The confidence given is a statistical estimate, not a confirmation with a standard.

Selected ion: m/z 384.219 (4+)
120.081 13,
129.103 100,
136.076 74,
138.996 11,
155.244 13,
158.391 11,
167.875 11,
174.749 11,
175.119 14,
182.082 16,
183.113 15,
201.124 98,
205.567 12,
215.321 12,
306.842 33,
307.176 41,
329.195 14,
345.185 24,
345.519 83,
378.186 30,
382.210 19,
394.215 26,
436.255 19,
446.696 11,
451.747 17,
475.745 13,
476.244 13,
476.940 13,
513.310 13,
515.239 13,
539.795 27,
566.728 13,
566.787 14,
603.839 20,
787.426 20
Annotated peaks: y(1) 182.082 | y(6) 787.426 | y(6) 2+ 394.215 | y(7) 2+ 475.745 | y(8) 2+ 539.795 | y(9) 2+ 603.839 | a(2) 201.124 | immonium Y 136.076 | y(7) 2+ 13C 476.244
Call: DIVKKYPRHSKY
Conf.: highly likely, 90%
Runners-up: none close
Molecular formula: C71H112N20O18 | Monoisotopic mass: 1532.8463 Da | Share of listed intensity explained: 35% | Backbone bonds with an ion: 5 of 11 | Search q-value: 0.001 | Protein: GATOR complex protein WDR59 (LOC113493264, A0A7E5VFD9) | Protein positions: 52-63 | Neutral mass: 1532.847 Da

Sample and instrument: Sample species: Trichoplusia ni. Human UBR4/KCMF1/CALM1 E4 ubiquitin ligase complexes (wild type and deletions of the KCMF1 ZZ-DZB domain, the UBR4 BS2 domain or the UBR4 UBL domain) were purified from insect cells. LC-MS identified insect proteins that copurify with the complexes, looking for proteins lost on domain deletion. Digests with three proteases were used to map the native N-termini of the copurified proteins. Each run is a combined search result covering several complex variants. Experimental condition: strain: High Five cells; material: purified recombinant human UBR4/KCMF1/CALM1 complex with copurified insect proteins; extract: HisTrap affinity and size-exclusion purification. The digesting enzyme was Asp-N. Measured on Orbitrap Exploris 480 (HCD).